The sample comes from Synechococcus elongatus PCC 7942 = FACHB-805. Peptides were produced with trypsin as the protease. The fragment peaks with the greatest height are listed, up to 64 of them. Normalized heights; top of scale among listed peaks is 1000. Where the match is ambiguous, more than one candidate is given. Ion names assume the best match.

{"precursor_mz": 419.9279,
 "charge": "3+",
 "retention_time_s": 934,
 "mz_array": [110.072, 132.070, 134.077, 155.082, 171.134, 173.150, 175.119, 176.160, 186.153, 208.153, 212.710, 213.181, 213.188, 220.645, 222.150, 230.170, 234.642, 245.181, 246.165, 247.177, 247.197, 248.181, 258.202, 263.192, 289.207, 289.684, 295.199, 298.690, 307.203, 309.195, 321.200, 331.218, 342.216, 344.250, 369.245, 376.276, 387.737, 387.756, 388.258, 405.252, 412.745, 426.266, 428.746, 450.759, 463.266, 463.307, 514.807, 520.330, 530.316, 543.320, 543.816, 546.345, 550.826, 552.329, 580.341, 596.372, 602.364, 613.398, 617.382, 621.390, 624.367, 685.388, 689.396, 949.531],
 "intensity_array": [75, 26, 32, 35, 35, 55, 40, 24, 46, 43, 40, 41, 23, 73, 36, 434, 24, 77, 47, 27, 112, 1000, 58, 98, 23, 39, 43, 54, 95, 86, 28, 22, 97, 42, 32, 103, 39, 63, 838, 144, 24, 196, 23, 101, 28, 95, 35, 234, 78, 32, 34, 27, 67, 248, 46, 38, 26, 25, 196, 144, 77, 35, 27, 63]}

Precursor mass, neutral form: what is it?
Result 1256.762 Da; calc: (m/z − 1.00728) × 3.

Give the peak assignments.
376.28 y1 +K[TMT6plex] | 463.31 y2 +S | 520.33 y3 +G | 617.38 y4 +P | 309.20 y4++ | 222.15 b2++ +[TMT6plex]-RG | 321.20 b4++ +PT | 426.27 b2-NH3 | 624.37 b4-NH3 | 230.17 whole tag

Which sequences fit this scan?
[TMT6plex]-RGPTPGSK[TMT6plex] [0.99]

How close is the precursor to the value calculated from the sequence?
The theoretical value, m/z 419.9275, yields a relative error of +1.0 ppm.

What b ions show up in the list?
b2 and b4.

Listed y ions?
y1, y2, y3 and y4.

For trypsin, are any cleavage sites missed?
Total missed: 1 (after R1).